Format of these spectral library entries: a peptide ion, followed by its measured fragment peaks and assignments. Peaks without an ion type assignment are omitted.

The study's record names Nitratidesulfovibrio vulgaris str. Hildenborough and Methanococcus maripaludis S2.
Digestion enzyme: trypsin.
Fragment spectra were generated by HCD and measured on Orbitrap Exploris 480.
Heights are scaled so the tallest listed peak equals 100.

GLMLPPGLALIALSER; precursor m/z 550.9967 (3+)
104.053 : 30 "imm(M)"
143.118 : 16 "a2+"
155.082 : 3 "int PG"
157.134 : 4 "int LA-CO"
171.114 : 12 "b2+"
175.120 : 9 "y1+"
183.151 : 2 "int LP-CO"
185.129 : 4 "int LA"
211.145 : 2 "int LP"
217.138 : 5 "int LM-CO"
242.150 : 1 "int GLA"
245.133 : 3 "int LM"
252.135 : 3 "int PPG"
268.166 : 4 "int PGL"
287.138 : 1 "y2-NH3+"
298.213 : 1 "int LAL"
302.155 : 34 "b3+"
339.202 : 4 "int PGLA"
365.220 : 9 "int LPPG"
374.169 : 3 "y3-NH3+"
387.243 : 3 "a4+"
391.195 : 17 "y3+"
415.239 : 4 "b4+"
436.257 : 13 "int PPGLA"
452.289 : 4 "int PGLAL"
504.279 : 33 "y4+"
549.341 : 18 "int PPGLAL"
558.294 : 1 "y5-NH3+"
565.371 : 1 "int PGLALI"
570.346 : 13 "y11++"
575.317 : 72 "y5+"
609.343 : 2 "b6+"
609.868 : 1 "y12-H2O++"
618.872 : 100 "y12++"
666.364 : 5 "b7+"
688.402 : 39 "y6+"
779.457 : 6 "b8+"
801.486 : 15 "y7+"
822.494 : 2 "a9+"
850.488 : 15 "b9+"
872.521 : 12 "y8+"
963.576 : 7 "b10+"
985.609 : 3 "y9+"
1042.630 : 7 "y10+"
1139.682 : 20 "y11+"
1236.739 : 1 "y12+"
Reliability: 0.99

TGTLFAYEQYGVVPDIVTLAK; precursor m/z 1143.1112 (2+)
120.081 : 5 "imm(F)"
129.103 : 8 "y1-H2O+"
136.076 : 6 "imm(Y)"
147.114 : 4 "y1+"
213.088 : 4 "int PD"
215.139 : 4 "int TL"
218.150 : 8 "y2+"
242.115 : 10 "b3-H2O+"
260.125 : 18 "b3+"
261.162 : 4 "int LF"
326.171 : 9 "int PDI"
331.235 : 5 "y3+"
345.215 : 4 "a4+"
355.198 : 14 "b4-H2O+"
373.208 : 11 "b4+"
421.172 : 4 "int YEQ"
425.241 : 10 "int VPDI"
432.283 : 23 "y4+"
502.268 : 16 "b5-H2O+"
520.281 : 9 "b5+"
526.287 : 5 "int PDIVT"
531.349 : 16 "y5+"
563.321 : 6 "a6+"
573.304 : 28 "b6-H2O+"
591.315 : 13 "b6+"
639.371 : 6 "int PDIVTL"
644.439 : 12 "y6+"
736.368 : 21 "b7-H2O+"
754.377 : 10 "b7+"
855.425 : 3 "a8+"
856.516 : 100 "y8+"
865.410 : 11 "b8-H2O+"
883.422 : 7 "b8+"
955.587 : 42 "y9+"
993.474 : 6 "b9-H2O+"
1011.469 : 8 "b9+"
1054.657 : 11 "y10+"
1111.676 : 61 "y11+"
1134.603 : 3 "parent-NH3++"
1156.542 : 5 "b10-H2O+"
1174.536 : 9 "b10+"
1213.556 : 3 "b11-H2O+"
1231.568 : 5 "b11+"
1274.737 : 36 "y12+"
1330.655 : 4 "b12+"
1331.651 : 5 "b12+ isotope"
1384.791 : 3 "y13-H2O+"
1385.771 : 13 "y13-NH3+"
1402.797 : 17 "y13+"
1429.700 : 4 "b13+"
1514.830 : 4 "y14-NH3+"
1531.845 : 24 "y14+"
1694.914 : 15 "y15+"
1765.962 : 8 "y16+"
Reliability: 0.99

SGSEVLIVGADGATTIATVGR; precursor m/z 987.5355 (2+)
175.120 : 4 "y1+"
213.161 : 3 "int VL"
232.097 : 2 "b3+"
232.141 : 10 "y2+"
298.142 : 2 "int SEV-H2O"
316.152 : 4 "int SEV"
326.246 : 3 "int VLI"
331.211 : 3 "y3+"
342.205 : 2 "int EVL"
343.126 : 11 "b4-H2O+"
361.137 : 13 "b4+"
373.174 : 3 "int GSEV"
432.210 : 7 "a5+"
442.195 : 16 "b5-H2O+"
460.206 : 26 "b5+"
503.296 : 10 "y5+"
545.295 : 10 "a6+"
555.279 : 23 "b6-H2O+"
573.290 : 44 "b6+"
658.381 : 6 "a7+"
668.363 : 10 "b7-H2O+"
686.375 : 26 "b7+"
717.430 : 5 "y7+"
757.453 : 2 "a8+"
767.435 : 3 "b8-H2O+"
785.443 : 9 "b8+"
818.479 : 8 "y8+"
842.470 : 3 "b9+"
889.520 : 4 "y9+"
946.536 : 27 "y10+"
1061.563 : 21 "y11+"
1132.601 : 20 "y12+"
1171.612 : 3 "y13-H2O+"
1189.623 : 100 "y13+"
1270.684 : 2 "y14-H2O+"
1271.672 : 3 "y14-NH3+"
1288.691 : 71 "y14+"
1401.780 : 25 "y15+"
1514.861 : 12 "y16+"
Reliability: 0.99

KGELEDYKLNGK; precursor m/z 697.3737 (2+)
101.108 : 8 "a1+"
102.055 : 3 "imm(E)"
129.103 : 59 "y1-H2O+"
130.087 : 3 "y1-NH3+"
147.113 : 9 "y1+"
186.125 : 10 "b2+"
204.135 : 28 "y2+"
297.157 : 6 "b3-H2O+"
298.144 : 5 "b3-NH3+"
301.152 : 8 "y3-NH3+"
315.167 : 14 "b3+"
318.178 : 35 "y3+"
400.256 : 7 "a4+"
410.243 : 3 "b4-H2O+"
414.240 : 4 "y4-NH3+"
428.253 : 13 "b4+"
431.263 : 20 "y4+"
529.783 : 5 "b9-H2O++"
538.789 : 3 "b9++"
539.287 : 3 "b5-H2O+"
557.297 : 11 "b5+"
559.361 : 8 "y5+"
587.295 : 4 "b10-NH3++"
595.808 : 7 "b10++"
604.811 : 5 "y10++"
615.319 : 4 "b11-H2O++"
624.323 : 7 "b11++"
624.812 : 6 "y11-NH3++"
633.326 : 41 "y11++"
654.313 : 4 "b6-H2O+"
672.322 : 28 "b6+"
688.368 : 58 "parent-H2O++"
688.862 : 100 "parent-NH3++"
705.394 : 6 "y6-NH3+"
722.426 : 26 "y6+"
807.395 : 3 "a7+"
817.381 : 3 "b7-H2O+"
820.422 : 5 "y7-NH3+"
835.387 : 17 "b7+"
837.450 : 22 "y7+"
948.478 : 11 "y8-H2O+"
949.469 : 7 "y8-NH3+"
963.483 : 20 "b8+"
966.495 : 26 "y8+"
1058.559 : 12 "b9-H2O+"
1062.542 : 8 "y9-NH3+"
1076.570 : 19 "b9+"
1079.579 : 18 "y9+"
1190.613 : 15 "b10+"
1208.620 : 8 "y10+"
1230.606 : 3 "b11-NH3+"
1247.625 : 8 "b11+"
1248.614 : 13 "y11-NH3+"
1265.643 : 42 "y11+"
Reliability: 0.99

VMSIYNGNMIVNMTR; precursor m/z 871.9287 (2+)
104.053 : 2 "imm(M)"
136.076 : 14 "imm(Y)"
173.129 : 15 "int SI-CO"
175.119 : 7 "y1+"
201.124 : 7 "int SI"
203.122 : 29 "a2+"
219.079 : 5 "int MS"
231.117 : 27 "b2+"
249.160 : 3 "int IY-CO"
276.167 : 8 "y2+"
277.155 : 2 "int IY"
278.114 : 4 "int YN"
300.138 : 42 "b3-H2O+"
314.153 : 6 "int MSI-H2O"
318.149 : 36 "b3+"
332.163 : 5 "int MSI"
335.137 : 2 "int YNG"
364.187 : 4 "int SIY"
403.239 : 8 "a4+"
407.209 : 7 "y3+"
413.222 : 16 "b4-H2O+"
417.157 : 1 "int NGNM"
431.233 : 5 "b4+"
449.178 : 2 "int YNGN"
478.234 : 1 "int SIYN"
495.226 : 3 "int MSIY"
504.224 : 2 "y4-NH3+"
521.252 : 30 "y4+"
566.298 : 3 "a5+"
576.291 : 2 "b5-H2O+"
594.291 : 2 "b5+"
620.320 : 39 "y5+"
647.801 : 2 "y11-H2O++"
648.297 : 3 "y11-NH3++"
656.809 : 3 "y11++"
691.318 : 1 "b6-NH3+"
704.845 : 1 "y12-NH3++"
708.335 : 1 "b6+"
733.403 : 26 "y6+"
747.859 : 2 "y13-H2O++"
862.386 : 2 "b8-NH3+"
862.924 : 2 "parent-H2O++"
864.446 : 20 "y7+"
978.490 : 15 "y8+"
993.427 : 2 "b9-NH3+"
1010.449 : 2 "b9+"
1018.483 : 2 "y9-NH3+"
1035.511 : 59 "y9+"
1132.525 : 9 "y10-NH3+"
1149.552 : 76 "y10+"
1294.599 : 3 "y11-H2O+"
1295.588 : 14 "y11-NH3+"
1312.617 : 100 "y11+"
1408.676 : 2 "y12-NH3+"
1425.700 : 11 "y12+"
1495.710 : 4 "y13-NH3+"
1512.736 : 23 "y13+"
Reliability: 0.99